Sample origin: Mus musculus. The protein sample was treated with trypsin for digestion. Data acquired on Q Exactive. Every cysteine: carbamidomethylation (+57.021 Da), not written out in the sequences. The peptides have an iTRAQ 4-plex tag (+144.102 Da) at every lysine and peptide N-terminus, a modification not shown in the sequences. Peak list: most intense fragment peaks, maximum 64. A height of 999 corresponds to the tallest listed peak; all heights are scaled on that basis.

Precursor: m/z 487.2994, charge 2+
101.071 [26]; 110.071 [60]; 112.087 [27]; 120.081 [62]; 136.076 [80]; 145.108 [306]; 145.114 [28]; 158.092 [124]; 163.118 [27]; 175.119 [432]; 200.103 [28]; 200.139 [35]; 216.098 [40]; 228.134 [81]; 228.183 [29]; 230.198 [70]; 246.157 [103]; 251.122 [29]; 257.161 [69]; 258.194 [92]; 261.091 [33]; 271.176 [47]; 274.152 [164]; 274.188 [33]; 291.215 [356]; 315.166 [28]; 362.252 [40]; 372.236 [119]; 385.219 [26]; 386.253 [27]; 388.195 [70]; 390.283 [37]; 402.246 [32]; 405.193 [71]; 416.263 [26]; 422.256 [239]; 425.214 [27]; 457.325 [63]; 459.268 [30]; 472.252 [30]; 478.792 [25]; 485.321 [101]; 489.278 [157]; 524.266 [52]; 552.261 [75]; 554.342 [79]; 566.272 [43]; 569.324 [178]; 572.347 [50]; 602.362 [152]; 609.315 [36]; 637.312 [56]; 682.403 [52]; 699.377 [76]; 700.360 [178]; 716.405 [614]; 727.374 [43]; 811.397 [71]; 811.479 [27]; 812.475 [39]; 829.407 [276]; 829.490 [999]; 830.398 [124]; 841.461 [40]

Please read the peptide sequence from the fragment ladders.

Precursor m/z 487.2994 at 2+ works out to 972.584 Da neutral mass.

y fragments, read from the C-terminus, starting with one water and one proton (19.018):
y1 175.119: +156.101 = R
y2 274.188: +99.069 = V
y3 402.246: +128.058 = Q
y4 489.278: +87.032 = S
y5 602.362: +113.084 = L/I
y6 716.405: +114.043 = N
From the last y ion up to MH+: 257.19 = L/I with the terminal +144.10

Reading the b ions from the N-terminus, with a proton (1.007) as the start:
b1 258.194: +257.187 = L/I with the terminal +144.10
b2 372.236: +114.042 = N
b3 485.321: +113.085 = L/I
b4 572.347: +87.026 = S
What is left from the last b ion to MH+ less water: 383.23 = an open gap

Calculated mass 972.584 Da; matched peptide LNLSQVR. The mass differences alone cannot distinguish L from I.

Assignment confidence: firm
Labelled peaks:
101.07 → Q immonium
112.09 → R-NH3 immonium
145.11 → whole tag
158.09 → y1-NH3
175.12 → y1
230.20 → a1
257.16 → y2-NH3
258.19 → b1
274.19 → y2
315.17 → int(NLS)
372.24 → b2
385.22 → y3-NH3
402.25 → y3
457.33 → a3
472.25 → y4-NH3
485.32 → b3
489.28 → y4
554.34 → b4-H2O
572.35 → b4
602.36 → y5
682.40 → b5-H2O
699.38 → y6-NH3
716.41 → y6